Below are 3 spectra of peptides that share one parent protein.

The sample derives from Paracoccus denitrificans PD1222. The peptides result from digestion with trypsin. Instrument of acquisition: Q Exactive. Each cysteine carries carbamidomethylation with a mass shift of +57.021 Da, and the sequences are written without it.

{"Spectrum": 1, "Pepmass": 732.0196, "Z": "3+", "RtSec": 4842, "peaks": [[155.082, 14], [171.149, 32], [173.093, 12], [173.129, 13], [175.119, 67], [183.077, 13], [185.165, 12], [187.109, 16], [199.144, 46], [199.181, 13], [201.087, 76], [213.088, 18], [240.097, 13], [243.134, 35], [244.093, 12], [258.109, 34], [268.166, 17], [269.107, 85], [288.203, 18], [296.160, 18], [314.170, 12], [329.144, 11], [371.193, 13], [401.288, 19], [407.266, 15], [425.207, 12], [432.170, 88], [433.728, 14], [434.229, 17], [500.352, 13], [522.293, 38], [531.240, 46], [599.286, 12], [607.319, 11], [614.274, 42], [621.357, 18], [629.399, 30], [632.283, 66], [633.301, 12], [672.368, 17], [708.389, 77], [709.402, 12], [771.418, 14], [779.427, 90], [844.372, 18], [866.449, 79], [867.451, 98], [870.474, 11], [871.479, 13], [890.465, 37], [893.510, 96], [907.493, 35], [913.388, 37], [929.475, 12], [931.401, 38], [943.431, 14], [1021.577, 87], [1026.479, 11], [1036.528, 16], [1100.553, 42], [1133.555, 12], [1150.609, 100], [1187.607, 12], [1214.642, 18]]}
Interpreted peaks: 407.266 -> y3+; 522.293 -> y4+; 621.357 -> y5+; 708.389 -> y6+; 779.427 -> y7+; 907.493 -> y8+; 1036.528 -> y9+; 269.107 -> b2+; 432.170 -> b3+; 531.240 -> b4+; 632.283 -> b5+; 844.372 -> b7+; 931.401 -> b8+; 890.465 -> y8-NH3+; 1133.555 -> y10-NH3+; 614.274 -> b5-H2O+; 913.388 -> b8-H2O+; 1026.479 -> b9-H2O+; 329.144 -> int. EQA
Proposed peptides:
1. MHYVTPDSLNEQASVDFLK | 0.99
Likely co-fragmented peptide: EALEQYTEVIIR [z=2] - 175.119 -> y1+; 201.087 -> b2+; 288.203 -> y2+; 314.170 -> b3+; 401.288 -> y3+; 500.352 -> y4+; 629.399 -> y5+; 893.510 -> y7+; 1150.609 -> y9+

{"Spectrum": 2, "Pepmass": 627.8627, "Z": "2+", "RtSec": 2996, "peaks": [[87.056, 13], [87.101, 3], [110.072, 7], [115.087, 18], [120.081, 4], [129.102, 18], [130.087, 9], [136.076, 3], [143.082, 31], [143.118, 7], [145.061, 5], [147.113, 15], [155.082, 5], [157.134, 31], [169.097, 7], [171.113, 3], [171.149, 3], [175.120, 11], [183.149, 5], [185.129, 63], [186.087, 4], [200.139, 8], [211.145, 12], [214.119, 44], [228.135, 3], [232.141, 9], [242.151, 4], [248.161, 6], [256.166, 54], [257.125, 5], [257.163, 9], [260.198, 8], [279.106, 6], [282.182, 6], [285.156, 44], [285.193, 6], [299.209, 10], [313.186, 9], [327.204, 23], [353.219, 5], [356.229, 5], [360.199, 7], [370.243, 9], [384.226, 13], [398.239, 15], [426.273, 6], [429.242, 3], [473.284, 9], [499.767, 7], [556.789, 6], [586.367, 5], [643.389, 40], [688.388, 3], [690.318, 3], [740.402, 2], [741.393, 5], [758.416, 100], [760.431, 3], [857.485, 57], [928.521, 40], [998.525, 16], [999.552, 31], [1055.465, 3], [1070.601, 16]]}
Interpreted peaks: 175.120 -> y1+; 232.141 -> y2+; 360.199 -> y3+; 473.284 -> y4+; 586.367 -> y5+; 643.389 -> y6+; 758.416 -> y7+; 857.485 -> y8+; 429.242 -> y8++; 928.521 -> y9+; 999.552 -> y10+; 1070.601 -> y11+; 185.129 -> b2+; 256.166 -> b3+; 327.204 -> b4+; 398.239 -> b5+; 740.402 -> y7-H2O+; 741.393 -> y7-NH3+; 157.134 -> a2+; 299.209 -> a4+; 370.243 -> a5+; 115.087 -> int. AA-CO; 143.082 -> int. AA; 143.118 -> int. AV-CO; 171.113 -> int. AV; 186.087 -> int. QG; 214.119 -> int. AAA; 242.151 -> int. IQ; 285.156 -> int. AAAA; 313.186 -> int. AAAV
Proposed peptides:
1. IAAAAVDGLIQGR | 0.99

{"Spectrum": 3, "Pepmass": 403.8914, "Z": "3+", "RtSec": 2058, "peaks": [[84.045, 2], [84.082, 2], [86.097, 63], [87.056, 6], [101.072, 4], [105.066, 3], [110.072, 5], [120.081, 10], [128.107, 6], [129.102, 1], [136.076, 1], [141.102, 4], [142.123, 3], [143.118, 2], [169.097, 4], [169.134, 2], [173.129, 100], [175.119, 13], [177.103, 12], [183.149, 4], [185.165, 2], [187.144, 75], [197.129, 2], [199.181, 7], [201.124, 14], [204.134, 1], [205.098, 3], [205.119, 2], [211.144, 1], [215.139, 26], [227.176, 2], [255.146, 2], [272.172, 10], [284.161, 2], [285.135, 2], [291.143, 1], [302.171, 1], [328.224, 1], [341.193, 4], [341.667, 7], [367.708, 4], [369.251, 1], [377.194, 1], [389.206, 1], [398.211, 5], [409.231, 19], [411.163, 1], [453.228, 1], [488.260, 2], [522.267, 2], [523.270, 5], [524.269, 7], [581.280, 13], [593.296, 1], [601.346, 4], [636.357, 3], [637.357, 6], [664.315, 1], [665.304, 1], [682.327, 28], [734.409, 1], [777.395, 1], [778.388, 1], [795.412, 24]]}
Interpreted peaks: 175.119 -> y1+; 272.172 -> y2+; 409.231 -> y3+; 205.119 -> y3++; 581.280 -> y5+; 291.143 -> y5++; 682.327 -> y6+; 341.667 -> y6++; 795.412 -> y7+; 398.211 -> y7++; 201.124 -> b2+; 302.171 -> b3+; 255.146 -> y2-NH3+; 664.315 -> y6-H2O+; 665.304 -> y6-NH3+; 777.395 -> y7-H2O+; 778.388 -> y7-NH3+; 389.206 -> y7-H2O++; 284.161 -> b3-H2O+; 173.129 -> a2+; 187.144 -> int. IT-CO; 197.129 -> int. IT-H2O; 199.181 -> int. II-CO; 215.139 -> int. IT; 227.176 -> int. II; 328.224 -> int. ITI; 411.163 -> int. TGDH; 86.097 -> imm. L/I; 110.072 -> imm. H
Proposed peptides:
1. SITIITGDHPR | 0.99

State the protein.
Formyl transferase N-terminal domain-containing protein (Pden_0090, A1AY63).

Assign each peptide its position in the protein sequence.
SITIITGDHPR (2-12), MHYVTPDSLNEQASVDFLK (79-97), IAAAAVDGLIQGR (245-257).

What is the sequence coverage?
43 of 266 residues covered (16%).